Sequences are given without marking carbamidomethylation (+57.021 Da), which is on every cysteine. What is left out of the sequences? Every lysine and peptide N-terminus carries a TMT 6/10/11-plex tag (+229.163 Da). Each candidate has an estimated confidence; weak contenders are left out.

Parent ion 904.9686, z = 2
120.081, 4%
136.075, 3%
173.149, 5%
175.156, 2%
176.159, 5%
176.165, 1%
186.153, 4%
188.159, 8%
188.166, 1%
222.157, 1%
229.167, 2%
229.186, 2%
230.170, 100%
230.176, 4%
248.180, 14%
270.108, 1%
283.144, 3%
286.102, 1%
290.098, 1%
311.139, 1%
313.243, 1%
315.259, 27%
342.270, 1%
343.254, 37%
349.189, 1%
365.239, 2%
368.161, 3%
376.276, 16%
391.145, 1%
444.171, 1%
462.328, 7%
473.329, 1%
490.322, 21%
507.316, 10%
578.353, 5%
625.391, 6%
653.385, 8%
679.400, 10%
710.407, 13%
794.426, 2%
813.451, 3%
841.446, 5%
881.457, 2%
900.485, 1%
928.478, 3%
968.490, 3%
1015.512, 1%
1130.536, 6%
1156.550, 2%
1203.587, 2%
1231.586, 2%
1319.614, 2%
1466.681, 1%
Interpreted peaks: [(230.170, "intact tag"), (343.254, "b1"), (315.259, "a1"), (490.322, "b2"), (376.276, "y1"), (710.407, "b4"), (507.316, "y2"), (679.400, "y4"), (653.385, "b3"), (462.328, "a2"), (625.391, "a3"), (1130.536, "b8"), (578.353, "y3"), (841.446, "b5"), (120.081, "imm(F)"), (136.075, "imm(Y)"), (283.144, "internal-FY-CO"), (368.161, "internal-FYG"), (813.451, "a5"), (968.490, "y7"), (928.478, "b6"), (1156.550, "y9"), (1319.614, "y10"), (1231.586, "b9"), (794.426, "y5"), (881.457, "y6"), (1203.587, "a9"), (900.485, "a6"), (1015.512, "b7"), (311.139, "internal-FY"), (1466.681, "y11"), (290.098, "internal-SSD"), (391.145, "internal-SSDT")]
Call: LFYGMSSDTAMK
Certainty: 99%
Close rivals: none close
Modifications: only the fixed ones; Molecular formula: C75[13C]8H131N15[15N]2O23S2; Calculated mass: 1807.9254 Da; Error: -1.5 ppm; Matched intensity: 84%; Protein match: GMP reductase 1 (Gmpr, Q9Z244); Residues: 265-276; Taxon: Rattus norvegicus; Precursor neutral mass: 1807.923 Da; Order not shown by the fragments: none

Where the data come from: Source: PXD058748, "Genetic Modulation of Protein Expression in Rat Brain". The sample was prepared from Rattus norvegicus. Sample details: material: whole brain. Proteins were digested with trypsin. MS/MS on Orbitrap Fusion, fragmentation by HCD.